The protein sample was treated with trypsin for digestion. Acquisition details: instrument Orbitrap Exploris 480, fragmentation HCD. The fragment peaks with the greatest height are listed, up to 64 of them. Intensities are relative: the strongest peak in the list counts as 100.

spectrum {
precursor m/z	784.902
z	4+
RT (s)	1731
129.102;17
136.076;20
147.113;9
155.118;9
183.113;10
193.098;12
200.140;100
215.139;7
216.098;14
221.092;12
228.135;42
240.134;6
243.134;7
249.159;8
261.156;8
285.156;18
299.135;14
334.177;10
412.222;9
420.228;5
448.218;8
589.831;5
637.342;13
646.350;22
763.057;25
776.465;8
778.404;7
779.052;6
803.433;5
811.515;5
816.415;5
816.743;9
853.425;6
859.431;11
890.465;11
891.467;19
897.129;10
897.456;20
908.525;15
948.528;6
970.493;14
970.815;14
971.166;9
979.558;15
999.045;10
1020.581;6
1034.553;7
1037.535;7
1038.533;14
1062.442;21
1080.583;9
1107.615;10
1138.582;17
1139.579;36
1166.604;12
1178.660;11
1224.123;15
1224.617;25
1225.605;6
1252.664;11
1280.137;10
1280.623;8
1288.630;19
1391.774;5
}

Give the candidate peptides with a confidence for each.
NIGYIEDGDYTNYKVNVAQAGTYKIQAK (90%)

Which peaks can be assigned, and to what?
y1-H2O 129.102, immonium Y 136.076, y1 147.113, int GY-CO 193.098, a2 200.140, int IE-CO 215.139, int TN 216.098, int GY 221.092, b2 228.135, int IE 243.134, b3 285.156, int IGY 334.177, a4 420.228, b4 448.218, y11²⁺ 589.831, y22³⁺ 816.415, y22³⁺+i 816.743, y23³⁺ 859.431, y24³⁺ 897.129, y24³⁺+i 897.456, y8 908.525, y17²⁺ 948.528, y26³⁺ 970.493, y9 979.558, y18²⁺ 999.045, y19²⁺ 1080.583, y10 1107.615, y21²⁺ 1166.604, y11 1178.660, y22²⁺ 1224.123, y22²⁺+i 1224.617, y23-NH3²⁺ 1280.137, y23²⁺ 1288.630, y13 1391.774

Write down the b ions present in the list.
b2, b3 and b4.

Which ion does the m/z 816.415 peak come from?
Identity of m/z 816.415: y22³⁺ - the last 22 residues (DGDYTNYKVNVAQAGTYKIQAK), charge 3+.

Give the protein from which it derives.
Carbohydrate binding family 6 (Celly_3114, F0RDX6, Cellulophaga lytica), residues 836 to 863.